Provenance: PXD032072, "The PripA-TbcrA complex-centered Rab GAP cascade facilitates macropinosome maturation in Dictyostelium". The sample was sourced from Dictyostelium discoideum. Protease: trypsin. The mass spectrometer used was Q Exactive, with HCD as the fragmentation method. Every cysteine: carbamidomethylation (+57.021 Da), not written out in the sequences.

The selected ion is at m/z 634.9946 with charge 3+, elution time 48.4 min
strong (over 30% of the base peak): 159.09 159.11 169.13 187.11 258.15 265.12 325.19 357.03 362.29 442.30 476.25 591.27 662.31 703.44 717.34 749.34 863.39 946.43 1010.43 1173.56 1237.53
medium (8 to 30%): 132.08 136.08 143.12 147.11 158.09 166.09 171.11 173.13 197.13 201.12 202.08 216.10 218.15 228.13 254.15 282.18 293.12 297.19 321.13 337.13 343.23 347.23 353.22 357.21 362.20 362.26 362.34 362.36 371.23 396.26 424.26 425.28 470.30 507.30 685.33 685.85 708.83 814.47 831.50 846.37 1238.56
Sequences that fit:
1) VSLGLPVGAVM[+15.9949]NSADNSGAK, 99%
PTMs: oxidation on M11 | Chemical formula: C79H135N23O29S | Monoisotopic mass: 1901.9517 Da | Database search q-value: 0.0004 | Protein match: Large ribosomal subunit protein uL14 (rpl23, Q54G86) | Protein positions: 13-32 | Taxon: Dictyostelium discoideum | Observed mass: 1901.962 Da
Labelled peaks: y9 (863.39) | y3-NH3 (258.15) | y10 (1010.43) | internal PVGA (325.19) | y8 (749.34) | y7 (662.31) | y10-CH4SO (946.43) | y15++ (717.34) | y6 (591.27) | y13-CH4SO (1173.56) | a5 (442.30) | y5 (476.25) | a2 (159.11) | b2 (187.11) | internal PVG (254.15) | b4 (357.21) | y4 (362.20) | internal SLGL (371.23) | internal PVGAV (424.26) | y2-NH3 (201.12) | b5 (470.30) | internal VGA (228.13) | y15-NH3++ (708.83) | y1 (147.11) | b3-H2O (282.18) | internal SGA (216.10) | y2 (218.15)